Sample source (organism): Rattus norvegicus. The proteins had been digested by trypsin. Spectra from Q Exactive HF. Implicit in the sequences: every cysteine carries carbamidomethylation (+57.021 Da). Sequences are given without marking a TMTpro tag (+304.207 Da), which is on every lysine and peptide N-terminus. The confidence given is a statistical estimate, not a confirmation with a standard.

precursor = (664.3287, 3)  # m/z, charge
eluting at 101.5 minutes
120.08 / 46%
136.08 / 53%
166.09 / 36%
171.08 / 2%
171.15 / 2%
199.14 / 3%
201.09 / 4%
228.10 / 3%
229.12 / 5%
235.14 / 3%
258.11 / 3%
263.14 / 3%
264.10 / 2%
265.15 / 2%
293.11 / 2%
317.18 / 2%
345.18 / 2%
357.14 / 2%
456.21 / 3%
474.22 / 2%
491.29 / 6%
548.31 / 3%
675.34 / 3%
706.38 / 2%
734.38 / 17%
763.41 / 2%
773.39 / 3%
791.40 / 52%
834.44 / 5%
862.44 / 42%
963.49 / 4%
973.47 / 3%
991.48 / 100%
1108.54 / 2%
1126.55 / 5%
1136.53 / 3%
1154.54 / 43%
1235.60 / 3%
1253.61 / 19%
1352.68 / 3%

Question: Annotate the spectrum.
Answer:
y1+: 166.09
y2+: 265.15
b1+: 491.29
b2+: 548.31
b4+: 734.38
b5+: 791.40
b6+: 862.44
b7+: 991.48
b8+: 1154.54
b9+: 1253.61
b10+: 1352.68
b5-H2O+: 773.39
b7-H2O+: 973.47
b8-H2O+: 1136.53
b9-H2O+: 1235.60
a4+: 706.38
a5+: 763.41
a6+: 834.44
a7+: 963.49
a8+: 1126.55
int. VV-CO: 171.15
int. VV: 199.14
int. AE: 201.09
int. VE: 229.12
int. YV-CO: 235.14
int. GAE: 258.11
int. YV: 263.14
int. EY: 293.11
int. STGV: 345.18
F immonium: 120.08
Y immonium: 136.08

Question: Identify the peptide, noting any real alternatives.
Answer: WGDAGAEYVVESTGVF (99%)

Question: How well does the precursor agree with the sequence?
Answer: Error in ppm: -0.1 (calculated m/z 664.3288).